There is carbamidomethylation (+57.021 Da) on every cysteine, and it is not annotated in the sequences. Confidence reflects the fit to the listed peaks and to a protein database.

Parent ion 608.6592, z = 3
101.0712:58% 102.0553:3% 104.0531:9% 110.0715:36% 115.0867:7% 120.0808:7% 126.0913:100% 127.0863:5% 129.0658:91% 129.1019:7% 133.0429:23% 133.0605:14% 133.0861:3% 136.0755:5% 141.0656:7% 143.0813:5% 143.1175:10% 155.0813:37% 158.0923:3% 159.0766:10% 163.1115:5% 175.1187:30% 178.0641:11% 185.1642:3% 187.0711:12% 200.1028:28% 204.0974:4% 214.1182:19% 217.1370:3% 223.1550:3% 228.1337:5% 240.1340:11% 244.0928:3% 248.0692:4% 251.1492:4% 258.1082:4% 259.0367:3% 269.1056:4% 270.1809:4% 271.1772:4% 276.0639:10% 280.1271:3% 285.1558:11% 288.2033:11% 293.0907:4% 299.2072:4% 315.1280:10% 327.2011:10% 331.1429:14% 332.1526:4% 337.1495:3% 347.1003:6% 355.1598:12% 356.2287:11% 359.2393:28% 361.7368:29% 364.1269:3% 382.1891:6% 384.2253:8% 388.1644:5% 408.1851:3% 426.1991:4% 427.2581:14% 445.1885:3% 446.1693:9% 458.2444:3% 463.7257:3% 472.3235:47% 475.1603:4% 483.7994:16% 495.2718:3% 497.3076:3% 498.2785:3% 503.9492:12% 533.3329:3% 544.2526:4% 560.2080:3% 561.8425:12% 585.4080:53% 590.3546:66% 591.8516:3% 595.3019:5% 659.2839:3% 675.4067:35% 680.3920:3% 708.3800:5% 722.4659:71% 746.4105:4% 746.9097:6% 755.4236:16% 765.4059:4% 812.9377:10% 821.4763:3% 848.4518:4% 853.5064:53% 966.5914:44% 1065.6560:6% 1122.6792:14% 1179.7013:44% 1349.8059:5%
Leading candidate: GAADCK(ac)GGVLMHLLALR 99%
Modifications: acetylation on K6
Chemical formula: C78H134N24O22S2
Calculated monoisotopic mass: 1822.9546 Da
Precursor error: +0.6 ppm
Explained intensity: 83%
Bonds covered: 15 of 16
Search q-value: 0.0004
Taxon: Streptomyces coelicolor
Order taken from the database: G1-A2
Peak assignments: a2 101.0712 | imm M 104.0531 | imm H 110.0715 | AA-CO internal 115.0867 | imm K(ac)-NH3 126.0913 | b2 129.0658 | imm C(cam) 133.0429 | AA internal 143.0813 | imm K(ac) 143.1175 | y1-NH3 158.0923 | AD-CO internal 159.0766 | y1 175.1187 | AD internal 187.0711 | b3 200.1028 | GGV internal 214.1182 | HL-CO internal 223.1550 | K(ac)G internal 228.1337 | DC-CO internal 248.0692 | HL internal 251.1492 | AAD internal 258.1082 | MH internal 269.1056 | GVL internal 270.1809 | y2-NH3 271.1772 | DC internal 276.0639 | K(ac)GG internal 285.1558 | y2 288.2033 | b4 315.1280 | GGVL internal 327.2011 | CK(ac) internal 331.1429 | ADC internal 347.1003 | y3 359.2393 | y6++ 361.7368 | LMH internal 382.1891 | K(ac)GGV internal 384.2253 | CK(ac)G internal 388.1644 | y7++ 427.2581 | CK(ac)GG internal 445.1885 | DCK(ac) internal 446.1693 | y4 472.3235 | b5 475.1603 | y8++ 483.7994 | LMHL internal 495.2718 | y9++ 533.3329 | y10++ 561.8425 | y5 585.4080 | y11++ 590.3546 | y12++ 675.4067 | y6 722.4659 | y13-NH3++ 746.9097 | y13++ 755.4236 | y14++ 812.9377 | y15++ 848.4518 | y7 853.5064 | y8 966.5914 | y9 1065.6560 | y10 1122.6792 | y11 1179.7013 | y12 1349.8059

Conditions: The sample was prepared from Streptomyces coelicolor. The study maps lysine acetylation and succinylation in Streptomyces coelicolor and tests how deleting the sirtuin-type deacylases CobB1 and CobB2 changes them. Wild type was profiled for the acetylome, and wild type, ∆SccobB1 and ∆SccobB2 were quantified in three biological replicates after antibody enrichment of acetylated or succinylated peptides. Digestion was done with trypsin. The mass spectrometer used was Q Exactive HF-X, with HCD as the fragmentation method.